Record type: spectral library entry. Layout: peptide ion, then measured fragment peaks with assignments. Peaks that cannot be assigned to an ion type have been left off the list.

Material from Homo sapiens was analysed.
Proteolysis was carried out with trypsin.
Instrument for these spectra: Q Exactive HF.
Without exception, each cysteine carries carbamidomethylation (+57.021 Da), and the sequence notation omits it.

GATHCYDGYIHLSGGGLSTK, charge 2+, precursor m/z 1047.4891
147.113	395	y1
335.191	356	y3
339.176	370	a4
367.171	511	b4
527.201	553	b5
619.339	550	y7
690.277	210	b6
706.372	999	y8
805.284	561	b7
819.452	609	y9
956.515	959	y10
974.447	327	b19++
1025.362	485	b9
1138.480	237	b10
1289.692	649	y13
1388.608	525	b12
1404.714	365	y14
1567.769	442	y15
1727.818	485	y16
Estimated probability: 99%